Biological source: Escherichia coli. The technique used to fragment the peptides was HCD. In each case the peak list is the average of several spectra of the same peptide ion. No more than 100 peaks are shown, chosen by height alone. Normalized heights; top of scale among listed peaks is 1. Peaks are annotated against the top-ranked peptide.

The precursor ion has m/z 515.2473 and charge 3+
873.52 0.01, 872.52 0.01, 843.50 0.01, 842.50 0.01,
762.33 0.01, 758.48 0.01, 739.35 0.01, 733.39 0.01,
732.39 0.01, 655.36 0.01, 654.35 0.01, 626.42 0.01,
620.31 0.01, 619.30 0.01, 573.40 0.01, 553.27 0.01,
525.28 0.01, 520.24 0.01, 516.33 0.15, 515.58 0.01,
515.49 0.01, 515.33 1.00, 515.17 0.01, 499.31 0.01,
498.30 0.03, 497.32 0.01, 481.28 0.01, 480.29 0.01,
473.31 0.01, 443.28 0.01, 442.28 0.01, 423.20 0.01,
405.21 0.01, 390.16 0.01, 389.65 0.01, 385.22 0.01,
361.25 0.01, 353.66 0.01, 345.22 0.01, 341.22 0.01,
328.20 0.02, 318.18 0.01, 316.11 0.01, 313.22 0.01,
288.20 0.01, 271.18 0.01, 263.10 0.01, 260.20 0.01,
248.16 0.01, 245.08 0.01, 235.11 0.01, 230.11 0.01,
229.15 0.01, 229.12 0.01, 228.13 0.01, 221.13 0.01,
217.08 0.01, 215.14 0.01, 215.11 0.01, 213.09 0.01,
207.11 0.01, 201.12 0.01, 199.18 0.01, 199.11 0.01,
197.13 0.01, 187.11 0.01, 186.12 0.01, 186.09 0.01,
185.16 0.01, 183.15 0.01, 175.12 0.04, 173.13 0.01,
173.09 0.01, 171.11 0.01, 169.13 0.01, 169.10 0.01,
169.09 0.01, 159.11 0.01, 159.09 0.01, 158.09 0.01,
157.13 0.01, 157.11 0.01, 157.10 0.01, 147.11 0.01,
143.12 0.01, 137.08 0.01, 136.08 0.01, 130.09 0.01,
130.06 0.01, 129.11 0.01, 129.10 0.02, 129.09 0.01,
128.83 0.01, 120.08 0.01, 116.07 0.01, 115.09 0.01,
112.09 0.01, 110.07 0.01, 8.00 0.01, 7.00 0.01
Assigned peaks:
y1+ +K: 147.11
y3+ +NG: 318.18
y4+ +S: 405.21
y5+ +D: 520.24
y6+ +V: 619.30
y7+ +I: 732.39
b2+ +AY: 235.11
y1-H2O+: 129.10
y1-NH3+: 130.09
y2-H2O+: 186.12
y2-NH3+: 187.11
a2+: 207.11
immonium F: 120.08
immonium Y: 136.08
immonium Y isotope: 137.08
y6+ isotope: 620.31
y7+ isotope: 733.39
Top hit: AYSFDEVIVDSNGK
Conf.: 0.99
Also possible: -
PTMs: none
Molecular formula: C68H102N16O25
Backbone bonds with an ion: 7 of 13
Protein: Uncharacterized protein YdjY (ydjY, P76220)
Species: Escherichia coli
Order not fixed by the main ion series: A1-Y2, S3-V7, N12-G13